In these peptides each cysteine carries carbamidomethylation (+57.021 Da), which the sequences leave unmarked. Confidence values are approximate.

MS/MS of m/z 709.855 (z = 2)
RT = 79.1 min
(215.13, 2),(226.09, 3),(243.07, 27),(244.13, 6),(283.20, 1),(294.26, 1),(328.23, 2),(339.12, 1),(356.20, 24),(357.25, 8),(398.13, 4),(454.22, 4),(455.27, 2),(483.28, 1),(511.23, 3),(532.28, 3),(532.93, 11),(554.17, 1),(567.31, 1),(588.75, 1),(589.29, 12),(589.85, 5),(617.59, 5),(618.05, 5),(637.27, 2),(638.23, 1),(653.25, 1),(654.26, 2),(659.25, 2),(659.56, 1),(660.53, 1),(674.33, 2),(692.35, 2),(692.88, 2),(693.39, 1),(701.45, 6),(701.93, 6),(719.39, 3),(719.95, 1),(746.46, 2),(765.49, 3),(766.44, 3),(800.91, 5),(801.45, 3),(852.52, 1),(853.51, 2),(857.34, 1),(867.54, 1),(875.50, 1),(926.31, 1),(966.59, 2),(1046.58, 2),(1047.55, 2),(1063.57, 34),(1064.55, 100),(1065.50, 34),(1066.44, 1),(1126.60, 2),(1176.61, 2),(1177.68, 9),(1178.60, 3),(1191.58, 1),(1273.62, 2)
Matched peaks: 454.22 [y3] | 765.49 [y6] | 1063.57 [y9] | 532.28 [y9++] | 589.29 [y10++] | 243.07 [b3] | 356.20 [b4] | 226.09 [b3-NH3] | 357.25 [b4 M+1]
Assignment: NGALPNSPTLCFK (prob. 99%)
PTMs: only the fixed ones; Intensity explained: 30%; Protein: ShKT domain-containing protein (AB1Y20_020673, A0AB34JXV7); Species: Prymnesium parvum; Neutral mass: 1417.695 Da

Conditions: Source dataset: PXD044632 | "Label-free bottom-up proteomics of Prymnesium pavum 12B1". The sample was prepared from Prymnesium parvum. Sample conditions: strain: 12B1; material: lyophilized cell pellet; extract: tryptic peptides (urea/SDS lysate). Protease used: trypsin. Acquisition: CID on Orbitrap Fusion. Fragment masses are of low resolution, good to about 0.5 m/z.